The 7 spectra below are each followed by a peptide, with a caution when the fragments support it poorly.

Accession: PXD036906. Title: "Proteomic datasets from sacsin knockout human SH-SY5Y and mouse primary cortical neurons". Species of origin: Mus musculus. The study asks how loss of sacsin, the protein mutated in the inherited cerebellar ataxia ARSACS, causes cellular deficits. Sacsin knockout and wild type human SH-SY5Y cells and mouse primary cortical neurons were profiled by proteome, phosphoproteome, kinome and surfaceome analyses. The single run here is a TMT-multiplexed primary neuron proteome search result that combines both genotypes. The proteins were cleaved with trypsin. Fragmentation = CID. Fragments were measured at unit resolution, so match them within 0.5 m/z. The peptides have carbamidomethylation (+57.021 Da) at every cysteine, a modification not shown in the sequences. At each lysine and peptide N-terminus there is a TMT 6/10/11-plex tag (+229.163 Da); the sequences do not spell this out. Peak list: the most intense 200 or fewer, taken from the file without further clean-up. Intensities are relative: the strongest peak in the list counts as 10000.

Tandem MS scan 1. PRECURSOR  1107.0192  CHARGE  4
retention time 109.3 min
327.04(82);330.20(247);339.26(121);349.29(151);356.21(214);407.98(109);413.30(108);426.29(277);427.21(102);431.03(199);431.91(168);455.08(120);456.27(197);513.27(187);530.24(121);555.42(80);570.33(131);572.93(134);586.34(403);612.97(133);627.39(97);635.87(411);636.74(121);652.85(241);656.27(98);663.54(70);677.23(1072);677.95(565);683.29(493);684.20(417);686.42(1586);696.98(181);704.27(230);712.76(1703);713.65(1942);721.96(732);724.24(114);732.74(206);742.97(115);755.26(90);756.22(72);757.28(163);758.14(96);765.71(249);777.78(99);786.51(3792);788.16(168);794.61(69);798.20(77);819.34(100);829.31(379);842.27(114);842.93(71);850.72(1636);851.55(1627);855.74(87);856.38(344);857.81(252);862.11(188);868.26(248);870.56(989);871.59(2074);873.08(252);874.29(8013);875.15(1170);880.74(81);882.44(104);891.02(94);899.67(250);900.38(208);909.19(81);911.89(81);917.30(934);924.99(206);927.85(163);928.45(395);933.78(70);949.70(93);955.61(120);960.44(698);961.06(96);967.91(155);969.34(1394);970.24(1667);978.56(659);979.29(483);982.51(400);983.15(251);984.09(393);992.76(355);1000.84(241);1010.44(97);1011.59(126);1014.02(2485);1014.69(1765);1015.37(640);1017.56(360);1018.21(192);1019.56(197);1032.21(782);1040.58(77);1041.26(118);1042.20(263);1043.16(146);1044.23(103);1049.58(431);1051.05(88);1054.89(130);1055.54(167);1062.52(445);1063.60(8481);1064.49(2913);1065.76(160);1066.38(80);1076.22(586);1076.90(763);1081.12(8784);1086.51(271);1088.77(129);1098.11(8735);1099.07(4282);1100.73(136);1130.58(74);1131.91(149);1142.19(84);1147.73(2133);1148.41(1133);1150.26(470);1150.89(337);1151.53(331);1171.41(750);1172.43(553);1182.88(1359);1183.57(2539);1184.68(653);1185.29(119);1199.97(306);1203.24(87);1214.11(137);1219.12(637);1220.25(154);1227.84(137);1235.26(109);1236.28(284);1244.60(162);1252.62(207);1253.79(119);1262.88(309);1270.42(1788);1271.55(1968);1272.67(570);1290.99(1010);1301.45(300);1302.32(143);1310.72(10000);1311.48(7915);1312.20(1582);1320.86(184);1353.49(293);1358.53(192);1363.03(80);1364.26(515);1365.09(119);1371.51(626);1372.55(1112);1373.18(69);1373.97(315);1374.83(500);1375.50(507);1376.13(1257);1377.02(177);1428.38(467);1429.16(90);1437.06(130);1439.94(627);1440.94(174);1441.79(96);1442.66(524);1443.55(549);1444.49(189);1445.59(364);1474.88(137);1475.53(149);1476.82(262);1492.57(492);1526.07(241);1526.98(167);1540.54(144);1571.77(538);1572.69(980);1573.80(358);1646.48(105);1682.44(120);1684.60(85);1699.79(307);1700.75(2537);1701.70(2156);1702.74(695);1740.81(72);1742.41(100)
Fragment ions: no ion series assigned
Leading candidate: no reliable match

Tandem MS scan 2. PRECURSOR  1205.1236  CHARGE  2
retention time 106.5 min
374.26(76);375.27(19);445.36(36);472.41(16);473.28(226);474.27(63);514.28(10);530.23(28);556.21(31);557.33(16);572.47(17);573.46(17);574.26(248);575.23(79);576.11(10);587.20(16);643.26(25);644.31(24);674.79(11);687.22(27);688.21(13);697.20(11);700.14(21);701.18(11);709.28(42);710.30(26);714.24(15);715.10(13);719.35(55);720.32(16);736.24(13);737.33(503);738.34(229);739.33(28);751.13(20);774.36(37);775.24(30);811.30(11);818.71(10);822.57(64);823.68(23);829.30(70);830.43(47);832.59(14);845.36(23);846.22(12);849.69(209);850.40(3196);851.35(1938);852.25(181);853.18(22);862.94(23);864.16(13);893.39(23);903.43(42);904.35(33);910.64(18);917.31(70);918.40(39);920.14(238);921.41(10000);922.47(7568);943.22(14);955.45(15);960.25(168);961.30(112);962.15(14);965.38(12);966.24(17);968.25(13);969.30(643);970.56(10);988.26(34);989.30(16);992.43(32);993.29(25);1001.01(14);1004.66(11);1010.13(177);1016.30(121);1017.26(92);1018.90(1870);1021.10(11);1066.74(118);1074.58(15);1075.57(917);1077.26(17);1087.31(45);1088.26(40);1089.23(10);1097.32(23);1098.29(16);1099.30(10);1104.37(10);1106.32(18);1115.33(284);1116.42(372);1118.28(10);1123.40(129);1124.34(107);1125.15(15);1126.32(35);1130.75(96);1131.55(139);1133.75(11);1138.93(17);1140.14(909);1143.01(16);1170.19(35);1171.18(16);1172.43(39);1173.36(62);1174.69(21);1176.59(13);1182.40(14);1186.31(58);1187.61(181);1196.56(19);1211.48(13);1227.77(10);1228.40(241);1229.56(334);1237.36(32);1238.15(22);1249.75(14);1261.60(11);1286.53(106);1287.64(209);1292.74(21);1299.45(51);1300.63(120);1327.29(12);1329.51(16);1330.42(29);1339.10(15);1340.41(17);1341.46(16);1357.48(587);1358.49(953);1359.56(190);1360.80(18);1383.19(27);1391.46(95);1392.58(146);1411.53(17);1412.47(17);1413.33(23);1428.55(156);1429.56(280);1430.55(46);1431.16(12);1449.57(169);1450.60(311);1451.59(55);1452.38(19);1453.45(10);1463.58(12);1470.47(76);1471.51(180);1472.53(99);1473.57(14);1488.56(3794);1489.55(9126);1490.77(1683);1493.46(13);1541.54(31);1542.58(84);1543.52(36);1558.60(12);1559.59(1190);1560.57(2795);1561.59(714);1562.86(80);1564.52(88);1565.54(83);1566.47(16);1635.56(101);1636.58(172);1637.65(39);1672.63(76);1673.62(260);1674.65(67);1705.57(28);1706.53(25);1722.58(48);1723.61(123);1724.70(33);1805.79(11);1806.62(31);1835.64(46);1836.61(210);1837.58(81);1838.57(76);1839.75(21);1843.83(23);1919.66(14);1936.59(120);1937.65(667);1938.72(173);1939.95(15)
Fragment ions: b4 at 574.26 | b4 isotope at 575.23 | b5 at 737.33 | b5 isotope at 738.34 | b6 at 850.40 | b6 isotope at 851.35 | b7 at 921.41 | b7 isotope at 922.47 | y14 at 1488.56 | y15 at 1559.59
Leading candidate: GSVTYIAPPGNYDASDVVLEL [99%]
Calculated mass: 2408.2314 Da
Backbone bonds with an ion: 4 of 20
From protein: V-type proton ATPase catalytic subunit A (Atp6v1a, P50516)
Species: Mus musculus

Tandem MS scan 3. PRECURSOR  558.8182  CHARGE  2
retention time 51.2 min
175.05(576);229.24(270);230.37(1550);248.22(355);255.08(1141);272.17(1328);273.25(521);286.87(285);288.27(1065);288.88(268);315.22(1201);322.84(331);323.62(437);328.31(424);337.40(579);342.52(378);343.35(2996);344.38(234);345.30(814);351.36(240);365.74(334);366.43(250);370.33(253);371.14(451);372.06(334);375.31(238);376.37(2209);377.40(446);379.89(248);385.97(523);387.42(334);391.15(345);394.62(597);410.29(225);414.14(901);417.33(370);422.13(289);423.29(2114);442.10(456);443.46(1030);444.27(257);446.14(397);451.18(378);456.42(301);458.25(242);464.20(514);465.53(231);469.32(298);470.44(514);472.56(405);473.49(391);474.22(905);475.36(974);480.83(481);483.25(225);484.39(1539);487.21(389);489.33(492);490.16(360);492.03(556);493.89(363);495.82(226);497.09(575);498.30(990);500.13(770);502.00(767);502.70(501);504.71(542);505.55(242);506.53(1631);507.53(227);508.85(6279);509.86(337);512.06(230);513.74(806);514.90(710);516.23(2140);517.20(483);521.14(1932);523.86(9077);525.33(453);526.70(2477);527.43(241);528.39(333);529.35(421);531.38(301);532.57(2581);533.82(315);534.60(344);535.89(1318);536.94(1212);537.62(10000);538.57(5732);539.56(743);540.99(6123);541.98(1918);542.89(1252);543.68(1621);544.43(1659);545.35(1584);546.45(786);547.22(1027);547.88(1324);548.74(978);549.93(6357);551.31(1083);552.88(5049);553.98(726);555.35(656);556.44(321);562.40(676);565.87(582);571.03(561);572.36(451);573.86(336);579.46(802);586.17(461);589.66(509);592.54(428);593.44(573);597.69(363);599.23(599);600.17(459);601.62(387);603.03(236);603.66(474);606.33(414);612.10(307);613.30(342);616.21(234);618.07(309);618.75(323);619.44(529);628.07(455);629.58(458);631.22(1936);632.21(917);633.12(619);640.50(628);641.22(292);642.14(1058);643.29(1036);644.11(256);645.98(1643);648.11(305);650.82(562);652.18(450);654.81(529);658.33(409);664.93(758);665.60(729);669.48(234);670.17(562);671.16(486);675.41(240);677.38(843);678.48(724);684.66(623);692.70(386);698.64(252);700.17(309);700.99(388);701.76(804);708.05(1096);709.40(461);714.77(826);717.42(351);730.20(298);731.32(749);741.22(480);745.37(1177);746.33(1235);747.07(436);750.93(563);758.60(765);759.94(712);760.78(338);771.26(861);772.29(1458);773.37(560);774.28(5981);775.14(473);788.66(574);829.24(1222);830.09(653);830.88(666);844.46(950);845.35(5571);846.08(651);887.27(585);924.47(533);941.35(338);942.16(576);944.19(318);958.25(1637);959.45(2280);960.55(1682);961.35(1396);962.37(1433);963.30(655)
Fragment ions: y1 at 175.05 | y2 at 272.17 | b1 at 345.30 | y3 at 371.14 | b2 at 474.22 | y4 at 484.39 | b5 at 745.37 | y7 at 771.26 | b6 at 844.46
Leading candidate: DESALVPR isolated at M+1 [80%]

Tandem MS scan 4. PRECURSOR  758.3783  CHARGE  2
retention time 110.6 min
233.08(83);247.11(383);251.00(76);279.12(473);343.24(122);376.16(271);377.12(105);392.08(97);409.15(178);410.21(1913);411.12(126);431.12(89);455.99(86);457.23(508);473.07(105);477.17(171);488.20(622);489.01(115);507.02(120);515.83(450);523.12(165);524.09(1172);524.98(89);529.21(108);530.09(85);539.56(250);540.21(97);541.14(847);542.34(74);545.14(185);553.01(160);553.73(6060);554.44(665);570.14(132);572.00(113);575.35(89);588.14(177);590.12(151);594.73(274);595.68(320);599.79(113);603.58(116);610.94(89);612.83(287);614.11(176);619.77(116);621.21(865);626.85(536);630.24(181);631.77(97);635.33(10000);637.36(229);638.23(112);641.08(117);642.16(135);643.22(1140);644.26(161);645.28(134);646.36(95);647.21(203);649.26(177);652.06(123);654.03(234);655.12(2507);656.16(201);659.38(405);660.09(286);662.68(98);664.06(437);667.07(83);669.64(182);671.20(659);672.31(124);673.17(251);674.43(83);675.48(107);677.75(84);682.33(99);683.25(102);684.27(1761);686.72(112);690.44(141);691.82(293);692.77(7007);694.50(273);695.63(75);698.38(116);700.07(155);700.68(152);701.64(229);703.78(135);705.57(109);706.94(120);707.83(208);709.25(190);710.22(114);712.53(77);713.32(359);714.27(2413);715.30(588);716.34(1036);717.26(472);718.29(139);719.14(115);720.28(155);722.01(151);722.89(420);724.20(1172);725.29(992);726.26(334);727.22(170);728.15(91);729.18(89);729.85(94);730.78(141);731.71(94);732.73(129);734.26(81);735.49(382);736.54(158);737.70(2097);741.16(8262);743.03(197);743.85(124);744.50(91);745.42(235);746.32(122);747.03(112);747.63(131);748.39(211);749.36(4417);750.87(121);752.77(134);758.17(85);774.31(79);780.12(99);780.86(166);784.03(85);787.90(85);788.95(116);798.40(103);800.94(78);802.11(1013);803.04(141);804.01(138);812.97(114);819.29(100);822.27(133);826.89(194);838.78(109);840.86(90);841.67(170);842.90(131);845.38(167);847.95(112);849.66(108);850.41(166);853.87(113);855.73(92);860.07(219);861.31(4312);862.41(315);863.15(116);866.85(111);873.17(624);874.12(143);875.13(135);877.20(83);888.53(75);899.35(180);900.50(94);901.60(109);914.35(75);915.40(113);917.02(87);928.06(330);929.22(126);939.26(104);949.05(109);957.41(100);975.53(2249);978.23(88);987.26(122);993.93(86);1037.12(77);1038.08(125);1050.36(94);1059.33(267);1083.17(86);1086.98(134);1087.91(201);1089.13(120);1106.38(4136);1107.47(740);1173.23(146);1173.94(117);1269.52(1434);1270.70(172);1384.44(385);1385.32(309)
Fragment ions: y2 at 247.11 | y3 at 410.21 | y3 isotope at 411.12 | b2 at 457.23 | y4-17 at 524.09 | y4-17 isotope at 524.98 | y4 at 541.14 | y4 isotope at 542.34 | b3 at 643.22 | b3 isotope at 644.26 | y5 at 655.12 | y5 isotope at 656.16 | b4 at 714.27 | b4 isotope at 715.30 | p-18^2 at 749.36 | y6 at 802.11 | y6 isotope at 803.04 | b5 at 861.31 | b5 isotope at 862.41 | y7 at 873.17 | y7 isotope at 874.12 | b6 at 975.53 | y8 at 1059.33 | b7 at 1106.38 | b7 isotope at 1107.47 | b8 at 1269.52 | b8 isotope at 1270.70 | b9 at 1384.44 | b9 isotope at 1385.32
Leading candidate: LNWAFNMYDL [99%]
Calculated mass: 1514.7431 Da
Backbone bonds with an ion: 8 of 9
From protein: Visinin-like protein 1 (Vsnl1, P62761)
Species: Mus musculus

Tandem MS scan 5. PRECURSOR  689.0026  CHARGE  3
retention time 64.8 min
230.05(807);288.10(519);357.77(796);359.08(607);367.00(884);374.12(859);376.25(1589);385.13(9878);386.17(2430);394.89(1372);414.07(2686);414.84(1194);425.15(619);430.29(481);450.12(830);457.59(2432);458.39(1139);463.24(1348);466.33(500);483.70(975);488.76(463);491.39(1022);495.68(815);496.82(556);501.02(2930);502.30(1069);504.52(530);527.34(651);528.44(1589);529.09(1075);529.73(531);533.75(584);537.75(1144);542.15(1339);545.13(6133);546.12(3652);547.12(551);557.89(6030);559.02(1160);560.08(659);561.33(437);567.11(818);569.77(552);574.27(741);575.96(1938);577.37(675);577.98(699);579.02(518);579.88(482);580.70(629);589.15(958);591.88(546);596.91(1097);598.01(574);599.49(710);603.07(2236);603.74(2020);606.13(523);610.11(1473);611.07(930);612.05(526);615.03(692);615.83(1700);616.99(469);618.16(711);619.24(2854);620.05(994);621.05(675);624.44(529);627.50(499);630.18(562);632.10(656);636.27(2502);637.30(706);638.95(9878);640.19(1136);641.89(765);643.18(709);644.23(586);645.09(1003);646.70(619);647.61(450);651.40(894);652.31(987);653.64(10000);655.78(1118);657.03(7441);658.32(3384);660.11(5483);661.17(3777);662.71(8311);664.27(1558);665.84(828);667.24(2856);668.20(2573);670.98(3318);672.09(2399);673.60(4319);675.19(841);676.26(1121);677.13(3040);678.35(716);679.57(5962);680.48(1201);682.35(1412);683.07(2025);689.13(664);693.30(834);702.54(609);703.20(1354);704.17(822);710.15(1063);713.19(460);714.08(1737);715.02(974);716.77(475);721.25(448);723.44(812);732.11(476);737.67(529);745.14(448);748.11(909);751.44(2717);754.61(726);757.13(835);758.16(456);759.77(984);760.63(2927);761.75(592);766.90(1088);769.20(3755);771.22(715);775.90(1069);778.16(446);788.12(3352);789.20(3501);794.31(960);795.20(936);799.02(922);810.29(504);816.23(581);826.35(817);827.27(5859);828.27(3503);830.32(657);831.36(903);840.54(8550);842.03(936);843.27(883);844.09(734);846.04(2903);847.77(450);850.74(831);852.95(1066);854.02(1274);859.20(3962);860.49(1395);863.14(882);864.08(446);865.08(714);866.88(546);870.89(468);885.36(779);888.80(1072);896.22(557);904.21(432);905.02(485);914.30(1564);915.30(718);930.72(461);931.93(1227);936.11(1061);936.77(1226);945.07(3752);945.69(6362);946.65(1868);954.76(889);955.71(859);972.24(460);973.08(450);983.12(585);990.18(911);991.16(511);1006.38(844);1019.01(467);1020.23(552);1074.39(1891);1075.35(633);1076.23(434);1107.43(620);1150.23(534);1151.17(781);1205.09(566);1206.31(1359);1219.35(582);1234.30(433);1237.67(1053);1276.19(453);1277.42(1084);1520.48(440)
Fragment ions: y2 at 288.10 | y3-18 at 367.00 | a2 at 374.12 | y3 at 385.13 | y3 isotope at 386.17 | b8^2 at 457.59 | y8^2 at 495.68 | b3 at 501.02 | b9^2 at 537.75 | y4 at 545.13 | b4 at 557.89 | b4 isotope at 559.02 | b10^2 at 603.07 | y10^2 at 619.24 | b11^2 at 638.95 | b5 at 657.03 | y5 at 660.11 | b6 at 714.08 | b6 isotope at 715.02 | y6 at 788.12 | b7 at 827.27 | b7 isotope at 828.27 | b14^2 at 840.54 | y7 at 859.20 | y16^2 at 860.49 | b15^2 at 888.80 | b8 at 914.30 | b8 isotope at 915.30 | b16^2 at 945.69 | y8 at 990.18 | y8 isotope at 991.16 | b9 at 1074.39 | b9 isotope at 1075.35 | y9 at 1150.23
Leading candidate: DGVGVGISCMAQDCPLR isolated at M+1 [99%]
Calculated mass: 2062.9801 Da
Backbone bonds with an ion: 15 of 16
From protein: E3 ubiquitin-protein ligase ARIH2 (Arih2, Q9Z1K6)
Species: Mus musculus

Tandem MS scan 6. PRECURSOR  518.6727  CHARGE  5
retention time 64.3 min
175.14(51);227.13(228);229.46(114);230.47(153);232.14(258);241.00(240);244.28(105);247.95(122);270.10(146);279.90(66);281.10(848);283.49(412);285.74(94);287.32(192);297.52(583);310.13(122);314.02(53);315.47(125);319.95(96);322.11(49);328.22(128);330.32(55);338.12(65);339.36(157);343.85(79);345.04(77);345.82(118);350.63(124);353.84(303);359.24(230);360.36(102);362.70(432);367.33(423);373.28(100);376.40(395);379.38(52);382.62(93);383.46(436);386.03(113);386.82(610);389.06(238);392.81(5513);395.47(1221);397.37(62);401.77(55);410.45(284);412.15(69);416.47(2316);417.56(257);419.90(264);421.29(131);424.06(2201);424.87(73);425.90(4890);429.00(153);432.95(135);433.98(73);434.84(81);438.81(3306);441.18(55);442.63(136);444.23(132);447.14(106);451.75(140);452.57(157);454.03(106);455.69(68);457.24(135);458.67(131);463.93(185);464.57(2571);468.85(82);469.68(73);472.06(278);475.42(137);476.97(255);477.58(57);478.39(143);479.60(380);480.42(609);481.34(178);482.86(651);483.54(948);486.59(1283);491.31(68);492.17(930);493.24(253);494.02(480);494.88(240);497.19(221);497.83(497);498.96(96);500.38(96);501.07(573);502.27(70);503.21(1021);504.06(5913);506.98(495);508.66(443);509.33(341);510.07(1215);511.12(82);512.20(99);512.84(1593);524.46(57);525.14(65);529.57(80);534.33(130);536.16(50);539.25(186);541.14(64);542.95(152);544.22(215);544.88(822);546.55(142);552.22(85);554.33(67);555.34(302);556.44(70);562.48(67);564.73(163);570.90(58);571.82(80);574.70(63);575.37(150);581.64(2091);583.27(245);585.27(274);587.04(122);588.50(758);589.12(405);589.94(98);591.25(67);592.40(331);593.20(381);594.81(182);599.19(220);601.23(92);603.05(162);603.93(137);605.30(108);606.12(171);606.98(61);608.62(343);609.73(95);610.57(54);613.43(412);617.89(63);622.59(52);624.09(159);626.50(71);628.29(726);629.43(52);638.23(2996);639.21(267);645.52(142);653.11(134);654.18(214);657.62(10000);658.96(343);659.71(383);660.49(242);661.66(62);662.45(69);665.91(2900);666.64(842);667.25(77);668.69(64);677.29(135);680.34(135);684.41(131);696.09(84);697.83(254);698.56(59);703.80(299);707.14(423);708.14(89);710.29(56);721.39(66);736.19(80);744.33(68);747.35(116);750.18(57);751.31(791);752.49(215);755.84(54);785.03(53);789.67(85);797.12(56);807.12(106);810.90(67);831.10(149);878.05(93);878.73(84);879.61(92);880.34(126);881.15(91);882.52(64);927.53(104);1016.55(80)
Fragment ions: y1 at 376.40 | b9^3 at 425.90 | y9^3 at 438.81 | y6^2 at 464.57 | b2 at 480.42 | b2 isotope at 481.34 | b9^2 or b15^3 at 638.23 | y9^2 at 657.62 | y15^3 at 665.91
Leading candidate: HLLLGDHCVPECPPGHYK isolated at M+2 [95%]
Calculated mass: 2586.3241 Da
Backbone bonds with an ion: 5 of 17
From protein: Extracellular matrix organizing protein FRAS1 (Fras1, Q80T14)
Species: Mus musculus

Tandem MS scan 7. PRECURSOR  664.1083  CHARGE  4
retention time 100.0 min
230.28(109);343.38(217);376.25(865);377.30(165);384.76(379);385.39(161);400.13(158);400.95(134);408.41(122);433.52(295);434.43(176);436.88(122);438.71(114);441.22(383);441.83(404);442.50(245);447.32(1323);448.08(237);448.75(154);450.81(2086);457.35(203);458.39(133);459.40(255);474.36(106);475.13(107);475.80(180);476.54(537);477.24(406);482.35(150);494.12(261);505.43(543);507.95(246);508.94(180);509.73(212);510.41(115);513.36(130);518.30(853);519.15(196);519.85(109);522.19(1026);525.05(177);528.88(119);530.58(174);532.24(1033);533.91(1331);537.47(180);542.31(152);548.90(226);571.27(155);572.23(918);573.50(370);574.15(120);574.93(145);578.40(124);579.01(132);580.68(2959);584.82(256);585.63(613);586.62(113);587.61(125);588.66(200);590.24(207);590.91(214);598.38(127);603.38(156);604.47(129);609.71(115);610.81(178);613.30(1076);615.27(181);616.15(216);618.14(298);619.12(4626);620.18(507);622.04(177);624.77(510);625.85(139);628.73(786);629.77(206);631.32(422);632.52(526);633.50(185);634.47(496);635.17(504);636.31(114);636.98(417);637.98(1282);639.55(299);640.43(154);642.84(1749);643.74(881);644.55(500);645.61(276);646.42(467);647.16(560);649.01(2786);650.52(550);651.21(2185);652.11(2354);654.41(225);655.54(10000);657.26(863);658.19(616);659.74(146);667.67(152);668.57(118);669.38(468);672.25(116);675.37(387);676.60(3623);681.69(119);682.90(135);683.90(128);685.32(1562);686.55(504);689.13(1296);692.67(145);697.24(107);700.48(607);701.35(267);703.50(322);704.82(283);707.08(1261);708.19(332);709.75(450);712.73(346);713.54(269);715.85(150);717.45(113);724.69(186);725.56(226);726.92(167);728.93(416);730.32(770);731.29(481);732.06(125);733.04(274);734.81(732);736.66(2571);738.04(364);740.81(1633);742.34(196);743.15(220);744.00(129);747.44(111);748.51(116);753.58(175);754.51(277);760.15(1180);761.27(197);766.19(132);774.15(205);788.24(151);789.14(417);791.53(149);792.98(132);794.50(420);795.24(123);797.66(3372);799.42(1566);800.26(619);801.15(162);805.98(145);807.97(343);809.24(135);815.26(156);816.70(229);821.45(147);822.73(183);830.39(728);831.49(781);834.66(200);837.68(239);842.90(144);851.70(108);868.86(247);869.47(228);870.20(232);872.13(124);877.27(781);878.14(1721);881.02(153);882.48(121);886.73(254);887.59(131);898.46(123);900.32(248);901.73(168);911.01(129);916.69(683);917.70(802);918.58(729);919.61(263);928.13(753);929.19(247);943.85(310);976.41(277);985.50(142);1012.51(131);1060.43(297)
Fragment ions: y1 at 376.25 | y1 isotope at 377.30 | y2 at 447.32 | b7^2 at 450.81 | b3 at 457.35 | y3 at 518.30 | y3 isotope at 519.15 | y13^3 at 532.24 | y8^2 at 533.91 | b4 at 572.23 | y10^2 or y15^3 at 619.12 | y4 at 631.32 | b10-18^2 at 642.84 | b10^2 at 652.11 | y16^3 or a5 at 657.26 | y11^2 at 676.60 | b5 at 685.32 | y12^2 at 740.81 | y13^2 at 797.66 | b6 at 799.42 | b6 isotope at 800.26 | b8 at 1060.43
Leading candidate: GGIDINTCNQN(+0.98)GLNALHLAAK [95%]
Calculated mass: 2652.4059 Da
Backbone bonds with an ion: 13 of 20
From protein: Ankyrin-2 (Ank2, Q8C8R3)
Species: Mus musculus